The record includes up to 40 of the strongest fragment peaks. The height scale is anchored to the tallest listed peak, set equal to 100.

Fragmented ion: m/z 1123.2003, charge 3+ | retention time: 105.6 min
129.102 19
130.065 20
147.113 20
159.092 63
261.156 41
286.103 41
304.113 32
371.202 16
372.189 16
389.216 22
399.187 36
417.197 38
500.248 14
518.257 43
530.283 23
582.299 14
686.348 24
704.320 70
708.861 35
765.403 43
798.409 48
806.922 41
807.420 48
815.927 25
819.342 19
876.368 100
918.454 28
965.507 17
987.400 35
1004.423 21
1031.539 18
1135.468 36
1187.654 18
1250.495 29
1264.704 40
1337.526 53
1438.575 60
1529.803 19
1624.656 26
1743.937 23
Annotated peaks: {"147.113": "y1+ +K", "261.156": "y2+ +N", "389.216": "y3+ +Q", "518.257": "y4+ +E", "704.320": "y6+ +GE", "819.342": "y7+ +D", "876.368": "y8+ +G", "1004.423": "y9+ +Q", "1135.468": "y10+ +M", "1250.495": "y11+ +D", "1337.526": "y12+ +S", "1438.575": "y13+ +T", "1624.656": "y14+ +W", "304.113": "b3+ +DST", "417.197": "b4+ +L", "530.283": "b5+ +I", "918.454": "b8+ +M(ox)QL", "1031.539": "b9+ +L", "1187.654": "b10+ +R", "708.861": "b12++ +DN", "1529.803": "b13+ +L", "765.403": "b13++", "815.927": "b14++ +T", "1743.937": "b15+ +L", "965.507": "b16++ +W", "129.102": "y1-H2O+", "371.202": "y3-H2O+", "372.189": "y3-NH3+", "500.248": "y4-H2O+", "987.400": "y9-NH3+", "286.103": "b3-H2O+", "399.187": "b4-H2O+", "806.922": "b14-H2O++", "807.420": "b14-NH3++", "159.092": "Imm-W"}
Likeliest peptide: DSTLIM(ox)QLLRDNLTLWTSDMQGDGEEQNK
Assignment confidence: very strong, 99%
Could also be: none in contention
Modifications: oxidation on M6
Calculated mass: 3366.5708 Da
Error: +2.5 ppm
Explained intensity: 89%
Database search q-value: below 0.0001
Organism: Mus musculus
Neutral mass: 3366.579 Da

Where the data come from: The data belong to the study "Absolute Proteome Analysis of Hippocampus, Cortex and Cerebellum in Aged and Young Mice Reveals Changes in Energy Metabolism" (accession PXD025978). Biological source: Mus musculus. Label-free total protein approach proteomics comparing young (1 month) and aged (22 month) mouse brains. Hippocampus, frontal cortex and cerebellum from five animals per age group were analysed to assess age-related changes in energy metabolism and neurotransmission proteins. Sample conditions: strain: C57BL/10J; extract: SDS lysate, MED FASP LysC and trypsin digest. Digestion of the proteins employed trypsin. Instrument used: Q Exactive HF. Fragmentation used: HCD.